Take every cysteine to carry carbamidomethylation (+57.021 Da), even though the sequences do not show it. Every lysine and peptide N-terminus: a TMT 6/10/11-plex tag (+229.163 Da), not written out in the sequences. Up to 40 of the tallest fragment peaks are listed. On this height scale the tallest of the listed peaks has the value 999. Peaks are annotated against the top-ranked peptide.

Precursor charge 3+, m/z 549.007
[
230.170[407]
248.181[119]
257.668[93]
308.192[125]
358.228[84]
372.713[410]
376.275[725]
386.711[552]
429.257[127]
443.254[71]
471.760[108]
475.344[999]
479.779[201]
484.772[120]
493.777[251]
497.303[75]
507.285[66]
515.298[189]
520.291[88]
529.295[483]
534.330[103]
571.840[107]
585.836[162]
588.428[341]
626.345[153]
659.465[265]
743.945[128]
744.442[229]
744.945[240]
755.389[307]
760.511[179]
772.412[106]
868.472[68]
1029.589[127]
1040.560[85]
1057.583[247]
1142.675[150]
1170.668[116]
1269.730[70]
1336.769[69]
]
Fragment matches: 230.170 (cleaved tag), 257.668 (b2 2+), 358.228 (b1), 376.275 (y1), 386.711 (b4 2+), 443.254 (b5 2+), 475.344 (y2), 484.772 (b6-H2O 2+), 493.777 (b6 2+), 497.303 (b2-NH3), 520.291 (b7-H2O 2+), 529.295 (b7 2+), 585.836 (b8 2+), 588.428 (y3), 626.345 (b3-NH3), 659.465 (y4), 755.389 (b4-NH3), 760.511 (y5), 772.412 (b4), 868.472 (b5-NH3), 1029.589 (a7), 1040.560 (b7-NH3), 1057.583 (b7), 1142.675 (a8), 1170.668 (b8), 1269.730 (b9)
Proposed peptides:
- QREEITAIVK: 99%
Calculated monoisotopic mass: 1643.9976 Da | Protein's organism: Homo sapiens | Neutral mass: 1643.999 Da

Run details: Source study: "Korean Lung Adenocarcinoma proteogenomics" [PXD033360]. The specimen is from Homo sapiens. Conditions of this sample: material: lung tissue; clinical group: never-smoker lung adenocarcinoma without EGFR or ALK alteration; extract: tryptic peptides, high-pH reversed-phase fraction, global proteome; fraction: 14. Digestion protease: trypsin. The peptide ions were fragmented by HCD; the mass spectrometer was Q Exactive.